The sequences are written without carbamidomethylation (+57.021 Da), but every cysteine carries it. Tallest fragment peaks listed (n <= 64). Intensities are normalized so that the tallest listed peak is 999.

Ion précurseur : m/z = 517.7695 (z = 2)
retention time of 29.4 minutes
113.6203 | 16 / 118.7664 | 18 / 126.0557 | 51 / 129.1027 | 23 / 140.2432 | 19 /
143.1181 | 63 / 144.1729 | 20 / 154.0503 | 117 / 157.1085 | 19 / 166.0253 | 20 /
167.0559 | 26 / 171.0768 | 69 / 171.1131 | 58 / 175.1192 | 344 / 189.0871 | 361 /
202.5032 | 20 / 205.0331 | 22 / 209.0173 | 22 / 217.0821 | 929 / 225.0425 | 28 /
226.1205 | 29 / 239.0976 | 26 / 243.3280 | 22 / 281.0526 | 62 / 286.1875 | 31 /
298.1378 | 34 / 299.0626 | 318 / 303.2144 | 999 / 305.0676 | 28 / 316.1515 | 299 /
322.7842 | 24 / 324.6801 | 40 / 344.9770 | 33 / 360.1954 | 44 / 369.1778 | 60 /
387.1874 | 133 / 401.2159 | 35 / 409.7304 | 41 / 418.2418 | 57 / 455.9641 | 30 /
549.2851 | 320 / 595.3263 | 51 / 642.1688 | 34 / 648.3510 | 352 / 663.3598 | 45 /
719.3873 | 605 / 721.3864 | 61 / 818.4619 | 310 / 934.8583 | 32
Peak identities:
- y_1 +R, 175.1192
- y_2 +K, 303.2144
- y_3 +D, 418.2418
- y_4 +M, 549.2851
- y_5 +V, 648.3510
- y_5^2, 324.6801
- y_6 +A, 719.3873
- y_6^2, 360.1954
- y_7 +V, 818.4619
- y_7^2, 409.7304
- b_2 +SE, 217.0821
- b_3 +V, 316.1515
- b_4 +A, 387.1874
- y_1-H2O, 157.1085
- y_2-NH3, 286.1875
- y_3-NH3, 401.2159
- b_3-H2O, 298.1378
- b_4-H2O, 369.1778
- a_2, 189.0871
- int. VA-CO, 143.1181
- int. VA, 171.1131
Candidate sequences:
#1 SEVAVMDKR	99%
Modifications: none; Elemental formula: C42H75N13O15S; Monoisotopic mass: 1033.5226 Da; Error: +1.8 ppm; Matched intensity: 80%; Protein: Apoptosis-stimulating of p53 protein 2 (TP53BP2, Q13625); Protein's organism: Homo sapiens; Stretches of unproven order: S1-E2

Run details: Sample source (organism): Homo sapiens. Fragmentation method: HCD.